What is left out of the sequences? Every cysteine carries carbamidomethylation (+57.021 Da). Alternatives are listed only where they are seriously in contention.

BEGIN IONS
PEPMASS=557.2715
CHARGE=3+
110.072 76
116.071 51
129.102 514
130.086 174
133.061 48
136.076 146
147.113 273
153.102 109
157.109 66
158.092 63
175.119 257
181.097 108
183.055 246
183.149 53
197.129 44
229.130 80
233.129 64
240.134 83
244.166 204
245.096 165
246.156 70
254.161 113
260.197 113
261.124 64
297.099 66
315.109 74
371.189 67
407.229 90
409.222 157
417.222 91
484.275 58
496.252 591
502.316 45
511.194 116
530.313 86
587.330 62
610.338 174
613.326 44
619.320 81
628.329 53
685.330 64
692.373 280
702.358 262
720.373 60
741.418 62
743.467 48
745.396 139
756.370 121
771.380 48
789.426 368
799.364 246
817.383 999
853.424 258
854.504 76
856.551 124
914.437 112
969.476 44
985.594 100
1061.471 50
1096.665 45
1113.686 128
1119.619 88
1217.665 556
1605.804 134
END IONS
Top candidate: RPYIGDDPM[Oxidation]LSYAR (probable, 90%); alternatively RPYLGDDPM[Oxidation]LSYAR (unlikely, 10%)
These differ only by I and L, which have the same mass.
PTMs: oxidation on M9
Calculated mass: 1668.7930 Da
Intensity explained: 49%
Bond coverage: 12 of 13
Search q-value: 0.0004
Identified fragments for the first candidate: 175.12 y1 | 246.16 y2 | 409.22 y3 | 496.25 y4 | 756.37 y6 | 853.42 y7 | 254.16 b2 | 417.22 b3 | 530.31 b4 | 587.33 b5 | 702.36 b6 | 817.38 b7 | 914.44 b8 | 1061.47 b9 | 157.11 y1-H2O | 158.09 y1-NH3 | 229.13 y2-NH3 | 692.37 y6-CH4SO | 789.43 y7-CH4SO | 685.33 b6-NH3 | 502.32 a4 | 233.13 internal-PY-CO | 245.10 internal-PM[Oxidation] | 261.12 internal-PY | 136.08 immonium Y

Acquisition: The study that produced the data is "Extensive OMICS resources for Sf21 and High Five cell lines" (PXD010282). The study's record names Spodoptera frugiperda and Trichoplusia ni. The sample: strain: Sf21; material: cells; extract: tryptic peptides, high pH reversed-phase prefractionated; method: MaxQuant Andromeda peak list, HCD FTMS. The peptides result from digestion with trypsin. Where isotope peaks gave a fragment's charge, it was converted to its singly charged m/z.